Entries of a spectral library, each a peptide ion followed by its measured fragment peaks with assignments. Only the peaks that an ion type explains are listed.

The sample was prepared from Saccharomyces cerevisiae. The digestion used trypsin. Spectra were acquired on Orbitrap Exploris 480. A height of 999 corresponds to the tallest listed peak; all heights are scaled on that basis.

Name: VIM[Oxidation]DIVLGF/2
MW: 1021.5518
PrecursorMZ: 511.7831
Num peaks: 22
120.081 617 imm. F
166.086 999 y1
171.113 78 int LG
185.165 108 a2
205.098 51 y2-H2O
213.159 119 b2
223.108 663 y2
229.117 30 int DI
263.071 151 int M[Oxidation]D
328.187 31 int DIV
336.193 56 y3
360.197 109 b3
376.153 364 int IM[Oxidation]D
447.229 47 a4
475.223 602 b4
489.239 105 int IM[Oxidation]DI
524.307 43 b5-CH4SO
560.312 241 a5
588.306 421 b5
623.376 41 b6-CH4SO
659.376 54 a6
687.374 158 b6
How sure: confident

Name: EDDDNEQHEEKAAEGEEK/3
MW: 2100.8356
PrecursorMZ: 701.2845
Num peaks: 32
102.055 509 a1
129.102 425 y1-H2O
130.086 232 y1-NH3
147.113 153 y1
217.081 181 a2
227.067 271 b2-H2O
258.145 307 y2-H2O
276.155 282 y2
342.095 143 b3-H2O
431.222 167 y8 2+
462.219 323 y4
581.587 147 y15 3+
591.264 145 y5
628.785 523 y11 2+
658.272 151 y17 3+
662.298 474 y6
683.812 219 y12-H2O 2+
684.310 344 y12-NH3 2+
695.285 999 prec-H2O 3+
733.337 543 y7
748.334 341 y13-H2O 2+
757.342 246 y13 2+
805.852 138 y14-NH3 2+
814.363 432 y14 2+
861.432 146 y8
871.876 300 y15 2+
904.839 140 b16-H2O 2+
929.388 698 y16 2+
978.398 169 y17-NH3 2+
986.892 519 y17 2+
1119.515 199 y10
1256.580 165 y11
How sure: confident

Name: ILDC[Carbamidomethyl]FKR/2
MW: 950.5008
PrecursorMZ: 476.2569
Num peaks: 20
120.081 86 imm. F
175.119 187 y1
199.180 365 a2
201.123 24 int LD-CO
227.175 64 b2
229.118 26 int LD
276.067 22 int DC[Carbamidomethyl]
286.187 20 y2-NH3
303.214 30 y2
305.660 70 y4 2+
363.173 112 y5 2+
419.715 172 y6 2+
450.283 72 y3
593.285 19 y4-NH3
610.313 335 y4
707.332 24 y5-H2O
708.312 62 y5-NH3
725.340 999 y5
821.394 29 y6-NH3
838.423 540 y6
How sure: confident